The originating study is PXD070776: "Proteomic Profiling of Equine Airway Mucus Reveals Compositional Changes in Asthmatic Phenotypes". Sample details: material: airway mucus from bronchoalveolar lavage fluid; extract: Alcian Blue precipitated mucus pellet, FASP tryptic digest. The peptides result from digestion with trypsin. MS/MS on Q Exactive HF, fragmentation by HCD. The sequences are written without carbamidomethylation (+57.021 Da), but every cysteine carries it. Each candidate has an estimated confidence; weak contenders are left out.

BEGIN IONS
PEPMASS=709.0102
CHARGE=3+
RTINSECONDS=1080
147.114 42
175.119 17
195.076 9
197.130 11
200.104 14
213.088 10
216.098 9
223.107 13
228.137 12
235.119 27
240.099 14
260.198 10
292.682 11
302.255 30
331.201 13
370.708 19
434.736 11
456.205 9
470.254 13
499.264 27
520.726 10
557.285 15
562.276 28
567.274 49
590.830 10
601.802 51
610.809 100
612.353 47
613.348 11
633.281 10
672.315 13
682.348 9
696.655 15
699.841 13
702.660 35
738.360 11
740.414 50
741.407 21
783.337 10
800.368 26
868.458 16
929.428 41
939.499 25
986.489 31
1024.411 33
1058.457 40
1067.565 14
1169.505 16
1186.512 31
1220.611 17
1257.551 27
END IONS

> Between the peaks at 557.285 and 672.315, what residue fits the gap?
gap=115.030; residue=aspartate (D); residue mass=115.027

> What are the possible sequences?
1) VRDQLQQAQEEQDCHLK, 99%

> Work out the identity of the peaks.
147.114 = y1 +K, 260.198 = y2 +L, 557.285 = y4 +CH, 672.315 = y5 +D, 800.368 = y6 +Q, 929.428 = y7 +E, 1058.457 = y8 +E, 1186.512 = y9 +Q, 1257.551 = y10 +A, 499.264 = b4, 612.353 = b5 +L, 740.414 = b6 +Q, 370.708 = b6^2, 868.458 = b7 +Q, 434.736 = b7^2, 939.499 = b8 +A, 470.254 = b8^2, 1067.565 = b9 +Q, 783.337 = y6-17, 456.205 = y7-18^2, 520.726 = y8-18^2, 1169.505 = y9-17, 200.104 = int QA

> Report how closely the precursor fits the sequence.
The calculated value is m/z 709.0079, and the resulting error is +3.3 ppm.

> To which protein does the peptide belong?
GRIP1 associated protein 1 (GRIPAP1, A0A9L0RZI5), residues 575 to 591.